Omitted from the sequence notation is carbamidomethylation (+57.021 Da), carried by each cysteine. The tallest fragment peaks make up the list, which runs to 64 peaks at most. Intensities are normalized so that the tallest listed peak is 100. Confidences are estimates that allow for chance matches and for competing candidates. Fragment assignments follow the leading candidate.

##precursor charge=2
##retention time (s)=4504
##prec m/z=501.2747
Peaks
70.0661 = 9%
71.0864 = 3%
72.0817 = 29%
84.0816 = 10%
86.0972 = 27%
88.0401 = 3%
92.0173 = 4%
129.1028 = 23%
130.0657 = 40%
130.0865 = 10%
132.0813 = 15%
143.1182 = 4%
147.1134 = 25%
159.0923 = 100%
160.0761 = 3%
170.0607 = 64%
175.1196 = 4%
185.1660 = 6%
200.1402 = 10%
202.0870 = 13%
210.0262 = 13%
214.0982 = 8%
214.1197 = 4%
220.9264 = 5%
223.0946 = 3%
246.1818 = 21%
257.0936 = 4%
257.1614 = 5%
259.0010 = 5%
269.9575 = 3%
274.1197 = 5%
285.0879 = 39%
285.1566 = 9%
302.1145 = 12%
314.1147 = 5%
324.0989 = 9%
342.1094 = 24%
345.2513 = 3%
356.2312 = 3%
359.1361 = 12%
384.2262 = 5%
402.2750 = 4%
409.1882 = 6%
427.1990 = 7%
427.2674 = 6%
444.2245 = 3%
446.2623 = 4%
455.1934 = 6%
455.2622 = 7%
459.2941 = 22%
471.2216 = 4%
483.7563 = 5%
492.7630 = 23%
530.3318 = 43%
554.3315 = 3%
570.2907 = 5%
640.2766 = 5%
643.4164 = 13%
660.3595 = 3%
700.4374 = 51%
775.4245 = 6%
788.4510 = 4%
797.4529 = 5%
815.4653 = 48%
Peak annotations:
ion	m/z
imm. W	159.0923
y8	700.4374
y9	815.4653
y6	530.3318
imm. V	72.0817
imm. L/I	86.0972
y1	147.1134
precursor-NH3++	492.7630
y1-H2O	129.1028
y5	459.2941
y2	246.1818
y7	643.4164
b2	302.1145
b3	359.1361
y1-NH3	130.0865
imm. K-NH3	84.0816
internal-AGGV	285.1566
a2	274.1197
y9-H2O	797.4529
internal-GGV	214.1197
y4	402.2750
y3	345.2513
imm. D	88.0401
Peptide: WDGLAGGVVK
How sure: 0.99
Other candidates: nothing close
Modified residues: none
Molecular formula: C46H72N12O13
Calculated mass: 1000.5342 Da
Mass error: +0.7 ppm
Matched intensity: 57%
Order not shown by the fragments: none

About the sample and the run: The protease used was trypsin. Data were collected on Q Exactive.